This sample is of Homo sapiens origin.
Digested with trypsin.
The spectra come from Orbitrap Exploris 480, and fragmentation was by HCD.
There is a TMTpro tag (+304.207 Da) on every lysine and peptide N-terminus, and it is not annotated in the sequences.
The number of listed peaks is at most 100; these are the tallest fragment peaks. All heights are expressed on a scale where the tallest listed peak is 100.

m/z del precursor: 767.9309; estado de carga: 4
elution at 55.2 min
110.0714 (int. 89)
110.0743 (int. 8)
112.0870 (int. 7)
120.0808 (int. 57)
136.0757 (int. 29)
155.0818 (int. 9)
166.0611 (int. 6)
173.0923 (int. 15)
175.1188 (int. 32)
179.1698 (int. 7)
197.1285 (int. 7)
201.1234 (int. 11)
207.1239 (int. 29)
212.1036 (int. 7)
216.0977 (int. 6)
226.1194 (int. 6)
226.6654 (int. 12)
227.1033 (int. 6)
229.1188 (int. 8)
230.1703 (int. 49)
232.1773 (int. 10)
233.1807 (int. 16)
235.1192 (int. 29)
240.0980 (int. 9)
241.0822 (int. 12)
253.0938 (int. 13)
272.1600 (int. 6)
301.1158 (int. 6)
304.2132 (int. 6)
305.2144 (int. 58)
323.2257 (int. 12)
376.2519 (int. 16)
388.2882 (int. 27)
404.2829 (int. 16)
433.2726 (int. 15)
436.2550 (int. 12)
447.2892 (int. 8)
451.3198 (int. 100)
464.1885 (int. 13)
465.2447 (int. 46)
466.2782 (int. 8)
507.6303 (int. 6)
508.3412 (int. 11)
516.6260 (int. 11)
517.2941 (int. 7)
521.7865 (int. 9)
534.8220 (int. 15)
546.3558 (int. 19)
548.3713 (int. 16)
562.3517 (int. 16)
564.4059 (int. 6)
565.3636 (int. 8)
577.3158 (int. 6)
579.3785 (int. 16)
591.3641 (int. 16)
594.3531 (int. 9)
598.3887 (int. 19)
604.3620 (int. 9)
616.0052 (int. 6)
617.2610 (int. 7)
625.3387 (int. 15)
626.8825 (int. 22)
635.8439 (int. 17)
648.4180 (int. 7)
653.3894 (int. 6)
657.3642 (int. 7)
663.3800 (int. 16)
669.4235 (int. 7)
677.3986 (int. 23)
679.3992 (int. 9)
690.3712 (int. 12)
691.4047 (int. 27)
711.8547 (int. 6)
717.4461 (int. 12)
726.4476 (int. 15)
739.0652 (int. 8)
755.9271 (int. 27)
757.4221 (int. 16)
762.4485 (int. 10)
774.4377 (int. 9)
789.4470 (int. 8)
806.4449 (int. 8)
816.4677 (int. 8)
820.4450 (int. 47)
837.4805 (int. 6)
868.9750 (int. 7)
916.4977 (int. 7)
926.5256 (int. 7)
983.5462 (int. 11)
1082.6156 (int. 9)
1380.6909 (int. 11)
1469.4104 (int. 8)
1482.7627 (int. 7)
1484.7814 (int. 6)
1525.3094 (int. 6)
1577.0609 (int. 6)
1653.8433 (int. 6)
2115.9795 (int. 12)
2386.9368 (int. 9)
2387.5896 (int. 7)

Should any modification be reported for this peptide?
No reportable modification.

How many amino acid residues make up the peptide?
Residues: 18.

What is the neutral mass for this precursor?
3067.694 Da, the result of (m/z minus 1.00728) times 4.

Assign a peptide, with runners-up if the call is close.
AMKELAEEEPHLVEQFQK, 0.99

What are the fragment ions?
y1	451.3198
y2	579.3785
y3	726.4476
y5	983.5462
y6	1082.6156
b1	376.2519
b4^2	534.8220
b5^2	591.3641
b6^2	626.8825
b7^2	691.4047
b8^2	755.9271
b9^2	820.4450
b10^2	868.9750
b11^3	625.3387
b14^3	739.0652
y2-17	562.3517
y4-17	837.4805
immonium H	110.0714
immonium F	120.0808
cleaved tag	305.2144